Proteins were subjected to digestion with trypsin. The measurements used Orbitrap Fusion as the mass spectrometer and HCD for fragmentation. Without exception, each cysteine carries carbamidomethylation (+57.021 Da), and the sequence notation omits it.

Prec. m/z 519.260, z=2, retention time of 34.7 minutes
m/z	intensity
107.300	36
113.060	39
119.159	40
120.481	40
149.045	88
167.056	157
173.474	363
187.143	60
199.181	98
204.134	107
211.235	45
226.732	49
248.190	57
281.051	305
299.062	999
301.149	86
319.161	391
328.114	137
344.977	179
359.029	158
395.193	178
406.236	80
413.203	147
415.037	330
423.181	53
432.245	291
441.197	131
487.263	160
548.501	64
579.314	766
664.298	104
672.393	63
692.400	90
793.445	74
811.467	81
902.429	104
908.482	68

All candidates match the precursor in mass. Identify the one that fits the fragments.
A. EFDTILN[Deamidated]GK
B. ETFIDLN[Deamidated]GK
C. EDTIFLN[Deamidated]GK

Choice C (EDTIFLN[Deamidated]GK). Matches (b and y ions) = 4 for A, 4 for B and 7 for C.

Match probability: 0.99
Matched peaks: {"y(5)": 579.314, "y(3)": 319.161, "y(4)": 432.245, "b(3)-H2O": 328.114, "b(4)-H2O": 441.197, "y(2)": 204.134, "y(6)": 692.400, "y(3)-H2O": 301.149, "y(7)": 793.445, "y(8)": 908.482}